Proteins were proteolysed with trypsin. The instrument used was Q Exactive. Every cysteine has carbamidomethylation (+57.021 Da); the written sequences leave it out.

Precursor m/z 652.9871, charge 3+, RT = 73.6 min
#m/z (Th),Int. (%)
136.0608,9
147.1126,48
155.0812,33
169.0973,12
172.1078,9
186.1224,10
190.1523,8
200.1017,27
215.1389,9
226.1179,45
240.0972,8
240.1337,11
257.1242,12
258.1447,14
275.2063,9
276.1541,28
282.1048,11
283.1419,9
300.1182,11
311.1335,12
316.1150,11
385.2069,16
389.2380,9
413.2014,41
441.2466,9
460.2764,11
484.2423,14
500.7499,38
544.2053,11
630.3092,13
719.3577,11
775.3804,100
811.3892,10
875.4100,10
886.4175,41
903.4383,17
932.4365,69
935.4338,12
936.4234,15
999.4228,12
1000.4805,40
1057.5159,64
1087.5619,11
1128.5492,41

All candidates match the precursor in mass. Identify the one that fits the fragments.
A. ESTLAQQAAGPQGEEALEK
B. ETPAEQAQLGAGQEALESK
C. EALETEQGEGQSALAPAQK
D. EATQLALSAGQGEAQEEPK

ESTLAQQAAGPQGEEALEK (A). Compare the matched b and y ions: 11 for A, 1 for B, 1 for C and 2 for D.

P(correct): 0.99
Marked peaks: 147.11 (y1); 276.15 (y2); 389.24 (y3); 460.28 (y4); 775.38 (y7); 903.44 (y8); 1000.48 (y9); 500.75 (y9++); 1057.52 (y10); 1128.55 (y11); 630.31 (b6); 258.14 (y2-H2O); 886.42 (y8-NH3); 719.36 (y14-H2O++); 300.12 (b3-H2O); 413.20 (b4-H2O); 484.24 (b5-H2O); 811.39 (b8-H2O); 155.08 (internal GP); 172.11 (internal AQ-CO); 200.10 (internal AQ); 215.14 (internal TL); 226.12 (internal PQ); 257.12 (internal QQ); 316.12 (internal GEE); 441.25 (internal LAQQ)